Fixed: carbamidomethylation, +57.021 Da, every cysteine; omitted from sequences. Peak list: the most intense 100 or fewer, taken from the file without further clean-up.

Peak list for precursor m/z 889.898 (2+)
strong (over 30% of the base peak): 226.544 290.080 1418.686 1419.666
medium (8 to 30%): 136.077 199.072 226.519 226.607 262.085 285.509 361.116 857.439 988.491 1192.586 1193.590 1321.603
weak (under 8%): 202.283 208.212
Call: CEAPEGFMAYYTALR 90%
Molecular formula: C79H115N19O24S2
Theoretical neutral mass: 1777.7804 Da
Share of listed intensity explained: 52%
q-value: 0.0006
Stretches of unproven order: C1-E2, G6-F7, A9-R15
Assigned peaks: 1418.686 = y(12), 290.080 = b(2), 1192.586 = y(10), 361.116 = b(3), 988.491 = y(8), 1193.590 = y(10) isotope, 262.085 = a(2), 857.439 = y(7), 1321.603 = y(11), 136.077 = Y immonium

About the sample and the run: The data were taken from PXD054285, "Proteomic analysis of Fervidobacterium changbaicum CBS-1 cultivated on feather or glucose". The biological source of the sample is Fervidobacterium changbaicum. Sample details: strain: CBS-1; genome: CP026721. Peptides were generated by digestion with trypsin. The peptides were measured on Orbitrap Exploris 480.